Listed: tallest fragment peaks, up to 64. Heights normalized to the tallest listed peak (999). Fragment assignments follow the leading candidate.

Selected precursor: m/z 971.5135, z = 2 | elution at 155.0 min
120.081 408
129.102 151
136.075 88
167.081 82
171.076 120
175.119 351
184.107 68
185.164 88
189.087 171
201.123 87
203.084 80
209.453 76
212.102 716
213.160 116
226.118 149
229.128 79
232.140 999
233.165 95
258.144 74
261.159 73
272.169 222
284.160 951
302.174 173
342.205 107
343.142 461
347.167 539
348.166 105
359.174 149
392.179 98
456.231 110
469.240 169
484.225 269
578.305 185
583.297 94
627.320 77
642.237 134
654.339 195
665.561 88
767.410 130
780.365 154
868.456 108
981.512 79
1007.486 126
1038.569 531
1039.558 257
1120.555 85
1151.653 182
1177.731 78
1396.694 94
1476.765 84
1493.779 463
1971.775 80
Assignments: 232.140 y(2) | 284.160 b(3)-H2O | 212.102 int(PN) | 347.167 y(3) | 1038.569 y(10) | 1493.779 y(14) | 343.142 int(PNM) | 120.081 imm F | 175.119 y(1) | 484.225 y(4) | 654.339 y(6) | 1151.653 y(11) | 302.174 b(3) | 189.087 b(2) | 359.174 int(FPN) | 767.410 y(7) | 171.076 b(2)-H2O | 456.231 int(PNMI) | 868.456 y(8) | 233.165 int(IF-CO) | 583.297 y(5) | 1476.765 y(14)-NH3 | 261.159 int(IF) | 184.107 int(PN-CO)
Match: STIFPNMIGLTIAVHN[Deamidated]GR, probability 99%
Formula: C86H140N24O25S; Calculated mass: 1941.0142 Da; Error: -0.9 ppm; Backbone bonds with an ion: 13 of 17; Source protein: Small ribosomal subunit protein uS19 (rpsS, B4F1I8); Organism: Proteus mirabilis; Residues the ladder does not order: S1-T2, P5-M7, G9-L10

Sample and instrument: Organisms in this study: Candida albicans and Proteus mirabilis HI4320. The study asks why coinfection of enterocytes with Candida albicans and Proteus mirabilis causes more host cell damage than either microbe alone. For proteomics, P. mirabilis was grown in plain cell culture medium (KBM) or in Candida-conditioned KBM (CCM) for 5 h. Bacterial pellets (proteome) and supernatants (secretome) were analysed to compare hemolysin HpmA abundance. Experimental condition: strain: HI4320; medium: KBM cell culture medium; treatment: none (unconditioned medium); time: 5 h. The digest was prepared with trypsin. Data were collected on Q Exactive HF.